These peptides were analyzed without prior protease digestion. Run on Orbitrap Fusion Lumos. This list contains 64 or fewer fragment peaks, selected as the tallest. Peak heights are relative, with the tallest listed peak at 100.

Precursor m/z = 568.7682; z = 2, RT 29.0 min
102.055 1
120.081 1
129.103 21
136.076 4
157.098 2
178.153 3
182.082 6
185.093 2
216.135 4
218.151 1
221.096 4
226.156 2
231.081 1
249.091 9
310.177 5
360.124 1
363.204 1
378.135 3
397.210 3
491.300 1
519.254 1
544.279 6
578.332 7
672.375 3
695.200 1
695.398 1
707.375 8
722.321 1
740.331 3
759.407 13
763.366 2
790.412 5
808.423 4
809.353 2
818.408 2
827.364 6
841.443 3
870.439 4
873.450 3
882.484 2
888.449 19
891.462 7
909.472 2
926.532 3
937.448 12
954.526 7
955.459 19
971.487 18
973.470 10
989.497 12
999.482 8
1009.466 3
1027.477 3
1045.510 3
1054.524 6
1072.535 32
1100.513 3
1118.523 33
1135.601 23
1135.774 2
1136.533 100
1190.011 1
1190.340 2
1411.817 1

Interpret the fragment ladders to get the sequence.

Precursor at m/z 568.7682 and 2+, hence neutral mass 1135.522 Da.

y ions, from the C-terminus, starting at water plus a proton (19.018):
y1 182.082: +163.064 = Y
y2 310.177: +128.095 = K
y3 397.210: +87.033 = S
y4 544.279: +147.069 = F
y5 672.375: +128.096 = K
y6 759.407: +87.032 = S
y7 888.449: +129.042 = E
y8 989.497: +101.048 = T
Delta (MH+ - last y): 147.03 = M(+15.99)

b series, N-terminal residue first, counted from a proton (1.007):
b2 249.091: +248.084 = perhaps M(+15.99) + T (order unknown)
b3 378.135: +129.044 = E
b(n) 740.331: +362.196 = a stretch of undetermined residues
b(n) 827.364: +87.033 = S
b(n) 955.459: +128.095 = K
Gap from the last b ion to MH+ - H2O: 163.06 = Y

For the matched peptide, M[+15.9949]TESKFSKY, the calculated mass is 1135.522 Da.

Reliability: 0.99
Matched peaks: {"imm. E": 102.055, "imm. F": 120.081, "imm. Y": 136.076, "y1": 182.082, "b2-CH4SO": 185.093, "a2": 221.096, "b2-H2O": 231.081, "b2": 249.091, "y2": 310.177, "b3-H2O": 360.124, "internal SKF": 363.204, "b3": 378.135, "y3": 397.210, "internal KFSK": 491.300, "y4": 544.279, "y5": 672.375, "b6-H2O": 722.321, "b6": 740.331, "y6": 759.407, "b7-CH4SO": 763.366, "b7-H2O": 809.353, "b7": 827.364, "y7-H2O": 870.439, "y7": 888.449, "b8-CH4SO": 891.462, "b8-H2O": 937.448, "b8": 955.459, "y8-H2O": 971.487, "y8": 989.497, "precursor": 1136.533}